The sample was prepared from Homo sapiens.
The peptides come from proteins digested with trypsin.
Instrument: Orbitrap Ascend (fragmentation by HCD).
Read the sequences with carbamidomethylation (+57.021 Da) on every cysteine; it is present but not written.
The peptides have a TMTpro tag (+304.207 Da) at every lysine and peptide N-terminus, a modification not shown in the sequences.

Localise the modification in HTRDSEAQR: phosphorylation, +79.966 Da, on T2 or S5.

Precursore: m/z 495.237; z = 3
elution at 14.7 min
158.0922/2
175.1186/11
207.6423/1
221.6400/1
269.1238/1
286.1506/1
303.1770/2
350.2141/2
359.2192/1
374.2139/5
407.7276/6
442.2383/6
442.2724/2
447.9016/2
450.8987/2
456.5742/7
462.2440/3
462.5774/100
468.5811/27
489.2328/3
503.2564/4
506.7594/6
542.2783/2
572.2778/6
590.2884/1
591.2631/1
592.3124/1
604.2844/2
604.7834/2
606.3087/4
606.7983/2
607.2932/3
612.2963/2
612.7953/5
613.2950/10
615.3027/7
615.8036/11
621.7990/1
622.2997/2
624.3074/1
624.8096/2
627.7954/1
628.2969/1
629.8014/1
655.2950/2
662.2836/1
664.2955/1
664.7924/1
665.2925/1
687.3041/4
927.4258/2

Supporting ion data: b3++ at 350.2141 and b4++ at 407.7276. Fit: S5, not T2. The modification resides on S5; written in full, HTRDS[Phospho]EAQR.

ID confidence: very high
Assigned peaks: 175.1186 is y1+ +R | 303.1770 is y2+ +Q | 374.2139 is y3+ +A | 503.2564 is y4+ +E | 442.2724 is b1+ +H | 221.6400 is b1++ | 350.2141 is b3++ +TR | 407.7276 is b4++ +D | 591.2631 is b7++ +S[Phospho]EA | 655.2950 is b8++ +Q | 158.0922 is y1-NH3+ | 286.1506 is y2-NH3+ | 572.2778 is y5-H3PO4+ | 687.3041 is y6-H3PO4+ | 442.2383 is b5-H3PO4++ | 506.7594 is b6-H3PO4++ | 542.2783 is b7-H3PO4++ | 606.3087 is b8-H3PO4++ | 462.5774 is p-H3PO4+++ | 489.2328 is p-H2O+++